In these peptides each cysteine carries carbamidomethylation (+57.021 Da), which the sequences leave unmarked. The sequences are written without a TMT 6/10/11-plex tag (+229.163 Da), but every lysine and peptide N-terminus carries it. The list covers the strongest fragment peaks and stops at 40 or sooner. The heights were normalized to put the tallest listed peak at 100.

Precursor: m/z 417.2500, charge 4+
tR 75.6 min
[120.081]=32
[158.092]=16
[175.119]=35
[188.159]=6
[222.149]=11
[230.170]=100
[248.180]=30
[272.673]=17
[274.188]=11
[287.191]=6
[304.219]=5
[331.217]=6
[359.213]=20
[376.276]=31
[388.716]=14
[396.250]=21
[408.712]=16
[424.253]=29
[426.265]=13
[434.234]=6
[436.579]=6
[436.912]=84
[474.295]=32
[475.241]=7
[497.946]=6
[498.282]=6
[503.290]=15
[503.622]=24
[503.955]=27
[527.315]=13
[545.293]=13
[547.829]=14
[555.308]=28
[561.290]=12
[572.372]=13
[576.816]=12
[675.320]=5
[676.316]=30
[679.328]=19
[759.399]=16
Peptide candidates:
1. GREFGVTTGRK, 0.99
Molecular formula: C67[13C]8H126N20[15N]2O20
Calculated monoisotopic mass: 1664.9728 Da
Precursor mass error: -1.1 ppm
Backbone bonds with an ion: 7 of 10
Protein match: Adenylosuccinate synthetase isozyme 2 (ADSS2, P30520)
Protein positions: 325-335
Taxon: Homo sapiens
Ion assignments:
- 120.081: immonium F
- 222.149: b2^2
- 230.170: cleaved tag
- 287.191: b1
- 376.276: y1
- 388.716: b5^2
- 396.250: y5^2
- 426.265: b2-NH3
- 474.295: y7^2
- 547.829: y8^2
- 555.308: b3-NH3
- 572.372: y3-NH3
- 759.399: b5-NH3

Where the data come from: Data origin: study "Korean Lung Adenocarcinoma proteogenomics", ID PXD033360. The sample comes from Homo sapiens. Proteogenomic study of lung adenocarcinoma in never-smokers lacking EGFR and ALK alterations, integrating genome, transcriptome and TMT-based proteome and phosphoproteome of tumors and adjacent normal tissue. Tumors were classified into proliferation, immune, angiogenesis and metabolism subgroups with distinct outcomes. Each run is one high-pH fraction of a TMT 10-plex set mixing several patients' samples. Experimental condition: material: lung tissue; clinical group: never-smoker lung adenocarcinoma without EGFR or ALK alteration; extract: tryptic peptides, high-pH reversed-phase fraction, global proteome; fraction: 6. Digestion: trypsin. Measured on Q Exactive (HCD).